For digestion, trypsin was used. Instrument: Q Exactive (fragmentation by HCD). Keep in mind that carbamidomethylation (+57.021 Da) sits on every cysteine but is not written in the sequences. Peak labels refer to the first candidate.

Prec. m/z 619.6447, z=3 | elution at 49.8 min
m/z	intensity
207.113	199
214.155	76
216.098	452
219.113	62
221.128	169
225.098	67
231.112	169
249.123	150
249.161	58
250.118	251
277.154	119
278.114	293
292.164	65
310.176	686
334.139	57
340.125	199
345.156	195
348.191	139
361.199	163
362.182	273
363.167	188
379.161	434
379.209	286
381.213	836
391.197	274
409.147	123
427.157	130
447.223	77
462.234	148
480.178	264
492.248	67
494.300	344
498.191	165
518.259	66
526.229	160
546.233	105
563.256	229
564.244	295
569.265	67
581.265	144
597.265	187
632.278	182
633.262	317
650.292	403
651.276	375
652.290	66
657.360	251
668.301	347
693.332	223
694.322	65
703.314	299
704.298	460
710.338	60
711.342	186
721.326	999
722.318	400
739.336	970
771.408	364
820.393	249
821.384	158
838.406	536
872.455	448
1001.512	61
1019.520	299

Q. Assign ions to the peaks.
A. a2 at 214.155 | int(TN) at 216.098 | int(FT-CO) at 221.128 | int(HS) at 225.098 | int(FT-H2O) at 231.112 | int(FT) at 249.123 | int(YI-CO) at 249.161 | int(NY-CO) at 250.118 | int(YI) at 277.154 | int(NY) at 278.114 | y2-H2O at 292.164 | y2 at 310.176 | int(HSD) at 340.125 | int(FTN-H2O) at 345.156 | int(VFT) at 348.191 | b3-H2O at 361.199 | b3-NH3 at 362.182 | int(FTN) at 363.167 | int(TNY) at 379.161 | b3 at 379.209 | y3 at 381.213 | int(NYI) at 391.197 | int(HSDS) at 427.157 | int(VFTN) at 462.234 | int(TNYI) at 492.248 | y4 at 494.300 | int(FTNY) at 526.229 | b5-H2O at 563.256 | b5-NH3 at 564.244 | b5 at 581.265 | b6-H2O at 650.292 | b6-NH3 at 651.276 | y5 at 657.360 | b6 at 668.301 | a7 at 711.342 | b7-H2O at 721.326 | b7 at 739.336 | y6 at 771.408 | b8-H2O at 820.393 | b8-NH3 at 821.384 | b8 at 838.406 | y7 at 872.455 | y8-H2O at 1001.512 | y8 at 1019.520

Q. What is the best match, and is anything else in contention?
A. QIHSDSAVFTNYIAYK
Certainty: very high, 99%

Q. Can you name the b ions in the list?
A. b3, b5, b6, b7 and b8.

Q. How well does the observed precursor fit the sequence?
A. Referenced to the computed m/z of 619.6441, the error is +1.0 ppm.

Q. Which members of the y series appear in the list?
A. y2, y3, y4, y5, y6, y7 and y8.